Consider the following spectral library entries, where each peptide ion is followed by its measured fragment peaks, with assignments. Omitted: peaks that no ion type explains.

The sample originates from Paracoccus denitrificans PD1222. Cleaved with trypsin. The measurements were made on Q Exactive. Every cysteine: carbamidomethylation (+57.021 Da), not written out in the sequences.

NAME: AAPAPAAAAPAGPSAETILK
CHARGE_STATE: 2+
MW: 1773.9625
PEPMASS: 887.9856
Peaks
129.10/25 [y1-H2O]
141.10/90 [internal AP-CO]
143.08/22 [b2]
169.10/302 [internal AP]
214.12/17 [internal AAA]
240.13/506 [b3]
260.20/33 [y2]
266.15/58 [internal PAP]
283.18/116 [a4]
285.16/18 [internal AAAA]
311.17/434 [b4]
337.19/169 [internal APAP]
380.23/21 [a5]
382.21/374 [internal PAAAA]
408.23/160 [b5]
451.27/24 [a6]
474.33/24 [y4]
479.26/198 [b6]
522.30/34 [a7]
550.30/257 [b7]
621.34/115 [b8]
692.37/98 [b9]
732.91/94 [y16++]
816.95/51 [y18++]
858.49/33 [y8]
1083.60/999 [y11]
1154.64/280 [y12]
1225.68/177 [y13]
1296.71/98 [y14]
1367.75/62 [y15]
1464.81/256 [y16]
//
Conf.: 99%

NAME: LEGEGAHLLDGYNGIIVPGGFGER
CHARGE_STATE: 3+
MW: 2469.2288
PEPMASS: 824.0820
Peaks
175.12/93 [y1]
215.14/74 [a2]
243.13/42 [b2]
286.14/93 [internal LDG]
336.12/47 [internal DGY]
360.18/226 [y7++]
449.20/99 [internal LDGY]
565.27/77 [y5]
622.29/115 [y6]
685.32/35 [b13++]
702.32/74 [y7-NH3]
713.84/183 [b14++]
719.35/999 [y7]
807.40/113 [b8]
818.42/273 [y8]
931.50/506 [y9]
1101.61/36 [y11]
1255.60/42 [b12]
1426.66/160 [b14]
1539.74/82 [b15]
//
Conf.: 99%

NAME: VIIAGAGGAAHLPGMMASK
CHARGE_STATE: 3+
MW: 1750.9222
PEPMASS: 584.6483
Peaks
129.07/26 [internal AG]
129.10/130 [y1-H2O]
130.09/59 [y1-NH3]
147.11/113 [y1]
155.08/26 [internal PG]
157.13/124 [internal IA-CO]
185.13/93 [internal IA]
185.17/999 [a2]
186.09/40 [internal GAG]
199.18/69 [internal II-CO]
209.10/29 [internal AH]
213.16/649 [b2]
216.13/43 [y2-H2O]
227.18/39 [internal II]
234.15/198 [y2]
242.15/70 [internal IAG]
251.15/28 [internal HL]
257.12/32 [internal AGAG]
305.18/118 [y3]
322.19/25 [internal AHL]
326.24/106 [b3]
436.22/69 [y4]
486.25/27 [y9++]
488.20/33 [internal PGMMA]
614.30/55 [y13++]
624.29/36 [y6]
678.33/160 [y15++]
703.33/26 [y7-H2O]
713.85/222 [y16++]
721.34/529 [y7]
770.39/123 [y17++]
834.42/122 [y8]
971.48/92 [y9]
1042.52/66 [y10]
1227.59/41 [y13]
//
Conf.: 99%